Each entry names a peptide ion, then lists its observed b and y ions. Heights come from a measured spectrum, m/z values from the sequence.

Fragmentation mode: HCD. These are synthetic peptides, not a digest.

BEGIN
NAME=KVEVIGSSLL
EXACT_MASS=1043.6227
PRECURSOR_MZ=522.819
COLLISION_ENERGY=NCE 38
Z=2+
132.102[999][y1] 228.171[50][b2] 245.186[639][y2] 285.186[30][b5^2] 313.697[40][b6^2]
357.213[160][b3] 456.282[440][b4] 569.366[340][b5] 626.387[150][b6] 713.419[150][b7]
800.451[440][b8] 913.535[60][b9]
END

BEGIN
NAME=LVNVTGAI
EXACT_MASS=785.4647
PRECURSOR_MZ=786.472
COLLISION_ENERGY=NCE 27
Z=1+
203.139[40][y2] 213.160[120][b2] 260.160[20][y3] 327.203[999][b3] 361.208[160][y4]
426.271[430][b4] 460.277[60][y5] 527.319[250][b5] 574.320[90][y6] 584.340[110][b6]
655.377[340][b7]
END

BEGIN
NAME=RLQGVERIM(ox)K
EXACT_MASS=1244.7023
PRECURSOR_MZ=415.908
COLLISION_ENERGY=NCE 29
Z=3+
147.113[250][y1] 199.629[100][b3^2] 228.140[80][b4^2] 270.192[280][b2] 277.674[20][b5^2]
282.170[90][y4^2] 294.148[70][y2] 346.692[30][y5^2] 396.226[80][y6^2] 398.251[190][b3]
407.232[40][y3] 420.246[749][b7^2] 424.737[30][y7^2] 455.272[999][b4] 476.788[380][b8^2]
545.308[40][y9^2] 550.306[619][b9^2] 554.341[130][b5] 563.333[60][y4] 683.383[90][b6]
692.376[320][y5] 791.444[20][y6] 848.466[70][y7] 976.524[20][y8]
END

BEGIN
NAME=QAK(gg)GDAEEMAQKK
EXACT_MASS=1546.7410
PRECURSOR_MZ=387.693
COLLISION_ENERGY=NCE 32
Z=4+
147.113[240][y1] 200.103[220][b2] 237.655[110][y4^2] 275.208[460][y2] 303.176[200][y5^2]
312.160[20][y8^3] 367.697[90][y6^2] 403.266[180][y3] 432.218[140][y7^2] 450.222[60][y11^3]
467.737[220][y8^2] 474.303[999][y4] 525.250[40][y9^2] 553.761[120][y10^2] 605.344[649][y5]
734.387[519][y6] 863.429[120][y7] 934.466[30][y8] 1106.515[30][y10]
END

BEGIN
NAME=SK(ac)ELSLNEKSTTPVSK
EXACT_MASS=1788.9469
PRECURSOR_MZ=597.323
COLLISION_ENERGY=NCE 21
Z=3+
234.145[20][y2] 258.145[260][b2] 387.187[100][b3] 430.266[10][y4] 500.271[30][b4]
545.791[30][y10^2] 587.304[30][b5] 602.333[50][y11^2] 645.849[160][y12^2] 702.391[300][y13^2]
719.393[30][y7] 766.912[999][y14^2] 943.473[10][b8]
END

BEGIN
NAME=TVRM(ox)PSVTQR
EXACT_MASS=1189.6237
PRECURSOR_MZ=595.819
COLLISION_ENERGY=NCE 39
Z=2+
175.119[879][y1] 201.123[270][b2] 303.178[130][y2] 344.193[100][y6^2] 357.224[360][b3]
404.225[50][y3] 503.294[100][y4] 504.260[30][b4] 590.326[40][y5] 687.378[999][y6]
787.413[80][b7] 834.414[40][y7]
END

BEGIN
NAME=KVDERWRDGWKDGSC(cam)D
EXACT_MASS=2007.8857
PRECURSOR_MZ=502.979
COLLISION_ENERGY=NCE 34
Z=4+
134.045[649][y1] 228.171[20][b2] 294.075[410][y2] 314.674[30][b5^2] 324.179[10][b7^3]
343.198[330][b3] 381.107[10][y3] 438.129[20][y4] 443.555[40][b10^3] 486.253[50][b11^3]
524.595[40][b12^3] 543.278[70][b8^2] 543.602[70][b13^3] 556.239[999][y13^3] 572.613[230][b14^3]
594.581[170][y14^3] 625.957[20][b15^3] 627.604[559][y15^3] 664.828[220][b10^2] 728.876[30][b11^2]
786.389[60][b12^2] 858.416[20][b14^2] 924.352[40][y8]
END

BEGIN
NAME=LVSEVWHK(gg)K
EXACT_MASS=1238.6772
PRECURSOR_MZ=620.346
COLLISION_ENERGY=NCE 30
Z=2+
147.113[40][y1] 213.160[290][b2] 300.192[60][b3] 389.251[180][y2] 406.232[50][y5^2]
429.234[90][b4] 470.754[40][y6^2] 514.270[589][y7^2] 526.310[280][y3] 528.303[40][b5]
563.804[250][y8^2] 712.389[390][y4] 714.382[10][b6] 811.457[210][y5] 851.441[30][b7]
940.500[110][y6] 1027.532[999][y7] 1093.579[30][b8] 1126.600[60][y8]
END

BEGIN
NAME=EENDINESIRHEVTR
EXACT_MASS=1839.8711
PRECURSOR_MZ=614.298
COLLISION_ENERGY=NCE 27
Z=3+
175.119[20][y1] 259.092[80][b2] 375.235[30][y3] 399.222[50][y6^2] 455.764[20][y7^2]
488.162[20][b4] 499.281[130][y8^2] 504.278[20][y4] 563.802[200][y9^2] 620.823[999][y10^2]
641.337[20][y5] 677.365[420][y11^2] 734.879[320][y12^2] 791.900[739][y13^2] 856.422[50][y14^2]
END

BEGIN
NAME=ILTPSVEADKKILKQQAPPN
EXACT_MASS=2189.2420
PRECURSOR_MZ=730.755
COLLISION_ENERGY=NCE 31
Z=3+
133.061[10][y1] 227.175[490][b2] 230.114[190][y2] 327.166[999][y3] 328.223[150][b3]
398.203[40][y4] 632.890[30][y11^2] 654.321[20][y6] 725.922[10][y13^2] 782.416[40][y7]
790.444[20][y14^2] 811.456[10][b8] 839.978[20][y15^2] 883.494[40][y16^2] 895.500[30][y8]
932.020[230][y17^2] 982.544[140][y18^2] 1008.584[20][y9] 1039.086[30][y19^2] 1136.679[10][y10]
1264.774[10][y11]
END

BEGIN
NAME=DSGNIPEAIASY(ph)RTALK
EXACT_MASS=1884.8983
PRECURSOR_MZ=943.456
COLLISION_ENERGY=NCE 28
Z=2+
147.113[40][y1] 203.066[40][b2] 260.197[40][y2] 331.234[20][y3] 374.131[579][b4]
487.215[500][b5] 588.383[30][y5] 700.353[889][y12^2] 756.895[130][y13^2] 784.347[40][b8]
842.427[90][y15^2] 885.943[160][y16^2] 897.431[40][b9] 918.444[110][y7] 989.482[310][y8]
1102.566[90][y9] 1173.603[90][y10] 1399.698[999][y12]
END

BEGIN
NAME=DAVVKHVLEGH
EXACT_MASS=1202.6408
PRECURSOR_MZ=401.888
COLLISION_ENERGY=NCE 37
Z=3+
156.077[999][y1] 187.071[290][b2] 213.098[729][y2] 286.140[70][b3] 342.141[320][y3]
346.180[490][y6^2] 375.219[30][b7^2] 410.227[120][y7^2] 455.225[480][y4] 459.761[70][y8^2]
509.296[30][y9^2] 554.293[290][y5] 691.352[230][y6] 819.447[40][y7]
END

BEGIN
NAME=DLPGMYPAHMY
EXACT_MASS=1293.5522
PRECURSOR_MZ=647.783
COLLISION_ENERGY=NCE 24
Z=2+
182.081[10][y1] 229.118[30][b2] 514.233[10][b5] 533.728[999][y9^2] 618.270[60][y5]
781.334[50][y6] 912.374[10][y7] 969.396[30][y8] 1066.448[70][y9]
END